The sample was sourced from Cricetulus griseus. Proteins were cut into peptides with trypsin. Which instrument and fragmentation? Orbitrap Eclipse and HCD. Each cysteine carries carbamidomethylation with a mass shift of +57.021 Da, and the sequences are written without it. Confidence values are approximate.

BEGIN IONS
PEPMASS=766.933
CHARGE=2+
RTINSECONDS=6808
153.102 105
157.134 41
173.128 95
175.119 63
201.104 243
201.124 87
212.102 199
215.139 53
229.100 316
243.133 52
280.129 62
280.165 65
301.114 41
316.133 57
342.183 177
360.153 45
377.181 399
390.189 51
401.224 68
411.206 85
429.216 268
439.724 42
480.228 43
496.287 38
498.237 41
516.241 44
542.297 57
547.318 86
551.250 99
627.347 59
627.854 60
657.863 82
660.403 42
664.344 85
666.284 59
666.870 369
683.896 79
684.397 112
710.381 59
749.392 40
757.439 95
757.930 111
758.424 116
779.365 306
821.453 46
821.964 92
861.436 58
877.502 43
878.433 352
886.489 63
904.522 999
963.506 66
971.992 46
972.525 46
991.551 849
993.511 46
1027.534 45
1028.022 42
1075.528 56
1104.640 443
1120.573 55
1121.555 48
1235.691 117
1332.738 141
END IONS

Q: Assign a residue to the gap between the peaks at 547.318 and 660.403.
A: The step is 113.085; leucine or isoleucine (L/I) has residue mass 113.084 and matches it.

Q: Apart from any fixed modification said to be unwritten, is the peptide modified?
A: None to report.

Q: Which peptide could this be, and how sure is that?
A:
1. ISPMLSPFISSVVR (90%)

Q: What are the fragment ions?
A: 175.119 y1 | 547.318 y5 | 660.403 y6 | 904.522 y8 | 991.551 y9 | 496.287 y9++ | 1104.640 y10 | 1235.691 y11 | 1332.738 y12 | 666.870 y12++ | 710.381 y13++ | 201.124 b2 | 429.216 b4 | 542.297 b5 | 657.863 y12-H2O++ | 280.165 b3-H2O | 411.206 b4-H2O | 173.128 a2 | 401.224 a4 | 757.930 precursor-H2O++ | 758.424 precursor-NH3++ | 201.104 internal PM-CO | 229.100 internal PM | 316.133 internal SPM | 342.183 internal PML

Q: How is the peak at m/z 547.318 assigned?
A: m/z 547.318 is assigned as y5, that is, the last 5 residues (SSVVR), charge 1+.